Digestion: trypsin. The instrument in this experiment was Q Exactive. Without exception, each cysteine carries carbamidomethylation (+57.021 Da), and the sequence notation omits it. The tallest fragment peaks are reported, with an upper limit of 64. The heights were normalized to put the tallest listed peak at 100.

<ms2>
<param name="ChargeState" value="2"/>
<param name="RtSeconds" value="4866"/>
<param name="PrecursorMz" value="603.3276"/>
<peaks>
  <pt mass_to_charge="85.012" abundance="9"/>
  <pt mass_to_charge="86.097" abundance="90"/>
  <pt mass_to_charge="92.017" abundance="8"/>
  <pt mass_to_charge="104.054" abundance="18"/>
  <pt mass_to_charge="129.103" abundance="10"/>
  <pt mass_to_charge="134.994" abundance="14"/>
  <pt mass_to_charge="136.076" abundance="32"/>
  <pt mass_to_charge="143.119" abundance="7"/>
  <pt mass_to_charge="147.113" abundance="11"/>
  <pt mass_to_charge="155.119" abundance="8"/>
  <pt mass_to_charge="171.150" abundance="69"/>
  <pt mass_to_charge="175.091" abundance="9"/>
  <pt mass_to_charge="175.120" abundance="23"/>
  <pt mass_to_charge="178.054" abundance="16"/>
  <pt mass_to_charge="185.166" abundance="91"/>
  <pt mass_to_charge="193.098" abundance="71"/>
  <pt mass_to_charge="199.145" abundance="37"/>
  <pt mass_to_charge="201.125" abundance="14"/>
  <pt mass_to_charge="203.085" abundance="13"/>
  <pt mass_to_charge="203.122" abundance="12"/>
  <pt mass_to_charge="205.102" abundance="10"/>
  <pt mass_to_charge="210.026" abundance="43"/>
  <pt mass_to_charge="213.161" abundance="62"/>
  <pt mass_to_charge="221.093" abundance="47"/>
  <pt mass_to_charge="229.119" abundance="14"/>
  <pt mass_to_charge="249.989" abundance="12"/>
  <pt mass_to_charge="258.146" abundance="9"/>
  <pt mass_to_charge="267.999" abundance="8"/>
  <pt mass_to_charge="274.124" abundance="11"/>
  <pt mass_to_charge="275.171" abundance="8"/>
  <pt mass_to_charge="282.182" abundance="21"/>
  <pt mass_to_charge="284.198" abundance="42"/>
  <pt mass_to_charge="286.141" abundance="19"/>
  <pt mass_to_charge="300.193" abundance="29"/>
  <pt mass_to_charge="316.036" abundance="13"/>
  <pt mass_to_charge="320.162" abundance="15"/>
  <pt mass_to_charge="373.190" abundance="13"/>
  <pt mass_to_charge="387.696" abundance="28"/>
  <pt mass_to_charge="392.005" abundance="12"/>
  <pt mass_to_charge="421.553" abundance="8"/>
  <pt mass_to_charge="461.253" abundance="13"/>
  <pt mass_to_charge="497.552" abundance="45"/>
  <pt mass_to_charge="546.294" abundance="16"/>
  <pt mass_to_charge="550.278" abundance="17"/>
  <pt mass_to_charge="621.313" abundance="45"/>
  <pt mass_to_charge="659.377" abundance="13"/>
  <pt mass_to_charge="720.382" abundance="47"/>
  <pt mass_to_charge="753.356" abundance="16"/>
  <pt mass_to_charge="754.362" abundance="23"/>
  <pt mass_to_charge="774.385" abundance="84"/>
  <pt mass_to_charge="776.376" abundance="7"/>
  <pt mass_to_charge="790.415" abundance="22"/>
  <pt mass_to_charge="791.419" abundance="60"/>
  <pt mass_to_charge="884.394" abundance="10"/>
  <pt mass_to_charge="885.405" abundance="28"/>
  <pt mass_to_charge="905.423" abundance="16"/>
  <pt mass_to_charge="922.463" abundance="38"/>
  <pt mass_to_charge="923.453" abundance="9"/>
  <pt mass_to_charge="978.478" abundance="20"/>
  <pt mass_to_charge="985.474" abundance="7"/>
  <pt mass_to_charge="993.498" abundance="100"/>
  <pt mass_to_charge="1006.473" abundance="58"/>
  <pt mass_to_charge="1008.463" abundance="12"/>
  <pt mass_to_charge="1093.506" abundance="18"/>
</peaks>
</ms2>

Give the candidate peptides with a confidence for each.
VIAMAVANGFGR
Conf.: confident, 99%

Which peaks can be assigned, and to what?
175.120 -> y1, 550.278 -> y5, 621.313 -> y6, 720.382 -> y7, 791.419 -> y8, 922.463 -> y9, 993.498 -> y10, 213.161 -> b2, 284.198 -> b3, 774.385 -> y8-17, 387.696 -> y8-17^2+, 185.166 -> a2, 175.091 -> int. AM-28, 203.085 -> int. AM, 274.124 -> int. AMA, 373.190 -> int. AMAV, 86.097 -> L/I immonium, 104.054 -> M immonium

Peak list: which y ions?
y1, y5, y6, y7, y8, y9 and y10.